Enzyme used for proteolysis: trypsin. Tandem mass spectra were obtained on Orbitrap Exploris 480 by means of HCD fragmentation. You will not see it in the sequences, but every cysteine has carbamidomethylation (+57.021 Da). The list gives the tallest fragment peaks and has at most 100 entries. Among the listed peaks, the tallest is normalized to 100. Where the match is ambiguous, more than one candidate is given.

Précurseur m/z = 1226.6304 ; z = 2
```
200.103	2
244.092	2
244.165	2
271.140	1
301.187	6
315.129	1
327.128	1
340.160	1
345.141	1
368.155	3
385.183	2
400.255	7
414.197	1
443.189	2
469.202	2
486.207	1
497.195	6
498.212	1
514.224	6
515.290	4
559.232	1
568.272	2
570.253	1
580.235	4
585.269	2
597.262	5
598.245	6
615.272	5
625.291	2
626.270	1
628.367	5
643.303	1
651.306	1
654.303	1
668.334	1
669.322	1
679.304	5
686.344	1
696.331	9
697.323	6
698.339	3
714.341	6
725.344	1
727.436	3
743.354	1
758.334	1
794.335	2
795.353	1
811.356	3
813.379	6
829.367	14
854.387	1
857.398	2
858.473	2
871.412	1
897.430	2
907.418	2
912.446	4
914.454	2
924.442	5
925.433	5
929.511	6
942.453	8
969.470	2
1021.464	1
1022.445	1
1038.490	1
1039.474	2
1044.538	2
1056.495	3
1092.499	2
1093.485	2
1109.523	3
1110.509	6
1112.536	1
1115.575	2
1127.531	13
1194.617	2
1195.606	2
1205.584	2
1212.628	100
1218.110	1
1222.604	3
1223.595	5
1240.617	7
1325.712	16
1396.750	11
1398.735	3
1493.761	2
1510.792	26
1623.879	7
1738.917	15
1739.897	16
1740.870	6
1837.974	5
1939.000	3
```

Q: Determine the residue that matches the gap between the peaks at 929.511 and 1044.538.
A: Gap: 115.027 | Match: aspartate (D) | Residue mass: 115.027

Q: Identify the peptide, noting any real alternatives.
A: AGAANETVDINAIPADAMVLDVGPK - strong, 90%

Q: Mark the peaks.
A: 244.165 -> y2; 301.187 -> y3; 400.255 -> y4; 628.367 -> y6; 727.436 -> y7; 858.473 -> y8; 929.511 -> y9; 1044.538 -> y10; 1115.575 -> y11; 1212.628 -> y12; 1325.712 -> y13; 1396.750 -> y14; 1510.792 -> y15; 1623.879 -> y16; 1738.917 -> y17; 1837.974 -> y18; 200.103 -> b3; 271.140 -> b4; 385.183 -> b5; 514.224 -> b6; 615.272 -> b7; 714.341 -> b8; 829.367 -> b9; 942.453 -> b10; 1056.495 -> b11; 1127.531 -> b12; 1240.617 -> b13; 1194.617 -> y12-H2O; 1195.606 -> y12-NH3; 1493.761 -> y15-NH3; 368.155 -> b5-NH3; 497.195 -> b6-NH3; 597.262 -> b7-H2O; 598.245 -> b7-NH3; 696.331 -> b8-H2O; 811.356 -> b9-H2O; 924.442 -> b10-H2O; 925.433 -> b10-NH3; 1038.490 -> b11-H2O; 1039.474 -> b11-NH3; 1109.523 -> b12-H2O; 1110.509 -> b12-NH3; 1222.604 -> b13-H2O; 1223.595 -> b13-NH3; 686.344 -> a8; 914.454 -> a10; 1218.110 -> prec-NH3++; 244.092 -> int. NE; 315.129 -> int. ANE; 327.128 -> int. NET-H2O; 345.141 -> int. NET; 414.197 -> int. DINA; 585.269 -> int. PADAMV

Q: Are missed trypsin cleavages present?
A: None.